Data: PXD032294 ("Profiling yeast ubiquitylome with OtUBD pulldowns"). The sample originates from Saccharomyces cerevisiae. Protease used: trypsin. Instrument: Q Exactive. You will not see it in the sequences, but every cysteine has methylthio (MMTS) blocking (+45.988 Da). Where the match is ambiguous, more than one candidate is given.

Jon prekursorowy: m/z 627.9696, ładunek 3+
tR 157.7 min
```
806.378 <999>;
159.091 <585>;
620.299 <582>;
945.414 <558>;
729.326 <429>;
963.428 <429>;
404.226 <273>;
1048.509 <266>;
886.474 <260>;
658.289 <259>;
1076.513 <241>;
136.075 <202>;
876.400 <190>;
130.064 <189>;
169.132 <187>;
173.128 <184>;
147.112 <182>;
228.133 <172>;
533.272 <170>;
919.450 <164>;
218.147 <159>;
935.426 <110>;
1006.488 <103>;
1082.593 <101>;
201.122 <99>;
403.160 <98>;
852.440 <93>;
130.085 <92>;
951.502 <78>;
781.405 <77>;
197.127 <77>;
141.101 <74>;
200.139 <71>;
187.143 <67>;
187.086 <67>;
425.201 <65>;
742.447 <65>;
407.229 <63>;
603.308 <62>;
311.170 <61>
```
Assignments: 147.112 -> y1 | 218.147 -> y2 | 404.226 -> y3 | 533.272 -> y4 | 620.299 -> y5 | 806.378 -> y6 | 919.450 -> y7 | 1006.488 -> y8 | 658.289 -> b5 | 729.326 -> b6 | 876.400 -> b7 | 963.428 -> b8 | 1076.513 -> b9 | 130.085 -> y1-NH3 | 200.139 -> y2-H2O | 201.122 -> y2-NH3 | 945.414 -> b8-H2O | 935.426 -> a8 | 1048.509 -> a9 | 403.160 -> int(WSE) | 159.091 -> immonium W
What it could be:
  AWRDEAFSIWSEWAK - 99%
Mods: none
Calculated monoisotopic mass: 1880.8846 Da
Mass error: +1.3 ppm
Intensity explained: 74%
Organism: Saccharomyces cerevisiae
Observed mass: 1880.887 Da
Residues whose order the peaks leave open: A1-E5